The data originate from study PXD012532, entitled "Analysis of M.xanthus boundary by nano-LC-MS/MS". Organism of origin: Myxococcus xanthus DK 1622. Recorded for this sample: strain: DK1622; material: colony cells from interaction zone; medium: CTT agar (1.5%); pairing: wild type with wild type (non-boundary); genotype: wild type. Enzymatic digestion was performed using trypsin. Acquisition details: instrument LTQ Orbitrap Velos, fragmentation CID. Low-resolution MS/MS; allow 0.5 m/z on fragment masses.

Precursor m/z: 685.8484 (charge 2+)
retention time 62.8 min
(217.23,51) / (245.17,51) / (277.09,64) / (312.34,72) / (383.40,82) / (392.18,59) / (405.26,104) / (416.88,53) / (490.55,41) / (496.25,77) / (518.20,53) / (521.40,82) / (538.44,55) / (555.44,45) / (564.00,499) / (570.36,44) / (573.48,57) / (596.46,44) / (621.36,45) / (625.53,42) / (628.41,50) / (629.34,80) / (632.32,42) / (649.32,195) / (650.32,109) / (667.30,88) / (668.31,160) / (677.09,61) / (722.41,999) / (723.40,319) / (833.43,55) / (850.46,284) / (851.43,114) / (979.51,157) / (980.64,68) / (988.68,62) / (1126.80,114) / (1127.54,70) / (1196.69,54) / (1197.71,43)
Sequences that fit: {"LMFEQPELAHR": "near certain, 99%"}
Theoretical neutral mass: 1369.6813 Da | Mass error: +0.7 ppm | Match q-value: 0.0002 | From protein: Uroporphyrinogen decarboxylase (hemE, Q1D1F0) | Residues: 164-174 | Neutral mass: 1369.682 Da | Order not shown by the fragments: none
Assigned peaks: 312.34 y2, 383.40 y3, 496.25 y4, 625.53 y5, 722.41 y6, 850.46 y7, 979.51 y8, 490.55 y8++, 1126.80 y9, 564.00 y9++, 629.34 y10++, 245.17 b2, 392.18 b3, 521.40 b4, 649.32 b5, 988.68 b8, 1196.69 b10, 833.43 y7-NH3, 416.88 y7-H2O++, 632.32 b5-NH3, 217.23 a2, 621.36 a5, 677.09 p-H2O++, 650.32 b5 isotope, 723.40 y6 isotope, 851.43 y7 isotope, 980.64 y8 isotope, 1197.71 b10 isotope